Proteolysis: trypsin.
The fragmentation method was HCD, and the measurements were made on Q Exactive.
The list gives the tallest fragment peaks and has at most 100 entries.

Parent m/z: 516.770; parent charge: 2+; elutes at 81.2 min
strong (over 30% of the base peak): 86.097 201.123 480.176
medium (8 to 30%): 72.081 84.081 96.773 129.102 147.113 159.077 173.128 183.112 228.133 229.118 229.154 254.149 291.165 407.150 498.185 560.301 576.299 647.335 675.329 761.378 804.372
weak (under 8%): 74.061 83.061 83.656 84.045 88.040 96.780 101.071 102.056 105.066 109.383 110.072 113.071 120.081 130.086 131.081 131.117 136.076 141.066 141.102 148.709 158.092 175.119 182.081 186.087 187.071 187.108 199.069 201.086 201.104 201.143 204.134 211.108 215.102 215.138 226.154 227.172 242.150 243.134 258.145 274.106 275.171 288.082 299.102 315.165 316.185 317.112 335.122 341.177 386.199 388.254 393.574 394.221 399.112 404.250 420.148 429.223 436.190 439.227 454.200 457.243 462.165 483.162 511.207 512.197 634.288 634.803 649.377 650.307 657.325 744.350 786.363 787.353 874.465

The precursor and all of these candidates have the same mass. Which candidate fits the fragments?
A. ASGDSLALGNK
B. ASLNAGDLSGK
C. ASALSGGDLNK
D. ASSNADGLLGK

B, that is, ASLNAGDLSGK.

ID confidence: 99%
Explained peaks:
* 84.081 = immonium K-NH3
* 86.097 = immonium L/I
* 88.040 = immonium D
* 129.102 = y1-H2O
* 130.086 = y1-NH3
* 131.081 = a2
* 141.066 = b2-H2O
* 147.113 = y1
* 159.077 = b2
* 187.108 = y2-NH3
* 204.134 = y2
* 254.149 = b3-H2O
* 258.145 = int. LSG
* 291.165 = y3
* 315.165 = y7-H2O²⁺
* 386.199 = b4
* 404.250 = y4
* 429.223 = y9-NH3²⁺
* 439.227 = b5-H2O
* 457.243 = b5
* 576.299 = y6
* 647.335 = y7
* 744.350 = y8-NH3
* 761.378 = y8
* 874.465 = y9